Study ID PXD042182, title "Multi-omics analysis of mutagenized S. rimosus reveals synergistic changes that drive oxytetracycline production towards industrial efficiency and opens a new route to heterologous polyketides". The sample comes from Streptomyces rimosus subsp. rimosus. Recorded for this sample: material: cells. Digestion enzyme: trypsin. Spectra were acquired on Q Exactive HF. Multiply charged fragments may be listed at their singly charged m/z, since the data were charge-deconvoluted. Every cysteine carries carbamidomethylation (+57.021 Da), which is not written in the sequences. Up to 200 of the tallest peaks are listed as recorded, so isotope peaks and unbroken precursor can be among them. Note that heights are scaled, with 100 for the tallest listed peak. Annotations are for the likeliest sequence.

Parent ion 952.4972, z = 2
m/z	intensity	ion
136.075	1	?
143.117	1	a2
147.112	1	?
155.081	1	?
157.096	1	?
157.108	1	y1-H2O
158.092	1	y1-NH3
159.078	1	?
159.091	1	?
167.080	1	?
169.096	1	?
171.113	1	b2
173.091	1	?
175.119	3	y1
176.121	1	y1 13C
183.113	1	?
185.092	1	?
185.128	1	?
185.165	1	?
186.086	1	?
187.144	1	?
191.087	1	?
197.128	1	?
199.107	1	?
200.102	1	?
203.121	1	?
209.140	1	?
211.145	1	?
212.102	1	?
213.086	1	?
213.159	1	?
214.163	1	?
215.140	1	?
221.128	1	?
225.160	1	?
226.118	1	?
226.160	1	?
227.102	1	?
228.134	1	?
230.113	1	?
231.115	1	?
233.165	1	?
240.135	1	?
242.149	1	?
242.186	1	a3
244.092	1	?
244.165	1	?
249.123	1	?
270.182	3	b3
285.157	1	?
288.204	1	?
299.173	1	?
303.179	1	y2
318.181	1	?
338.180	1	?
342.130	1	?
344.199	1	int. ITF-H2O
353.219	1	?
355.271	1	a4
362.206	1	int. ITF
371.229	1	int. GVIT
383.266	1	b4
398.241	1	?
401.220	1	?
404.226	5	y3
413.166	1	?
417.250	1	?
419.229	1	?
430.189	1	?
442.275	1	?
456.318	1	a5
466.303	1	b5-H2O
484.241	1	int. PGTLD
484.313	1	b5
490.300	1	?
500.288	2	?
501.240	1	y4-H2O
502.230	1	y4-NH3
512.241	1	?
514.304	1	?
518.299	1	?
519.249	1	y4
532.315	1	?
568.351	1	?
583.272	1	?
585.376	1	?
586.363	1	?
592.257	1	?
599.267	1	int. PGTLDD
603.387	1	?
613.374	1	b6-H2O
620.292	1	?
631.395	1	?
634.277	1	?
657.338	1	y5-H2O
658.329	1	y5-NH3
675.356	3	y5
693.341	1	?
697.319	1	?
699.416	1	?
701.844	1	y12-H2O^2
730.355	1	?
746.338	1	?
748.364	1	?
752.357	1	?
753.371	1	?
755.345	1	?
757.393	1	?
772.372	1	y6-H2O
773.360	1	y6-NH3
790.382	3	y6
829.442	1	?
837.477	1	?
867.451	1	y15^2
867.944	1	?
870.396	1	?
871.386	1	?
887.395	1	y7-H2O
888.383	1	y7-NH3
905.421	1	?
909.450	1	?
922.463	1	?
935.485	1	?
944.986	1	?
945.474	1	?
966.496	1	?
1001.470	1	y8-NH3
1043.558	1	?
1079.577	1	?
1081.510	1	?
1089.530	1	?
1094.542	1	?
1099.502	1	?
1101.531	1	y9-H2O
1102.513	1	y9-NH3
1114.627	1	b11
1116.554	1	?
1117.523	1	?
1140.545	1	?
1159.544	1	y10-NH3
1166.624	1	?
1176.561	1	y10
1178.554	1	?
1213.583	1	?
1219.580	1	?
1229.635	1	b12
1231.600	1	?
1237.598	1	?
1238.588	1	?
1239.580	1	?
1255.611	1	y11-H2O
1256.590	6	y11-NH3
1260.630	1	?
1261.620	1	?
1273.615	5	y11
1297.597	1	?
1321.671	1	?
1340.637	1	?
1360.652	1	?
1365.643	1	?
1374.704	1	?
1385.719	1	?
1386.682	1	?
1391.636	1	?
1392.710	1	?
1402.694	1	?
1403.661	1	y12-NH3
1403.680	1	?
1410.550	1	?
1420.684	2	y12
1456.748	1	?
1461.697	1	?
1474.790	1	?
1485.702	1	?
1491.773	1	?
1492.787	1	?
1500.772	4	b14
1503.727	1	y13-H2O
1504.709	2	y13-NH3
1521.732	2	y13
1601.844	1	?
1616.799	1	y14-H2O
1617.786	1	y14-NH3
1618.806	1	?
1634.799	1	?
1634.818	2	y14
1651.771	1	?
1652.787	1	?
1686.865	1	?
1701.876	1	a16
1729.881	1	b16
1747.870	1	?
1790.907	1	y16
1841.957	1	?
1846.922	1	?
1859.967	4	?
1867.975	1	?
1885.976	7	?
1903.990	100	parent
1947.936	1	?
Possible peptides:
1. IGVITFPGTLDDRDTQR: 99%
Share of listed intensity explained: 77%; Backbone bonds with an ion: 13 of 16; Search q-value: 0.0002; Source protein: Phosphoribosylformylglycinamidine synthase subunit PurQ (purQ, A0ABY3Z311); Protein positions: 5-21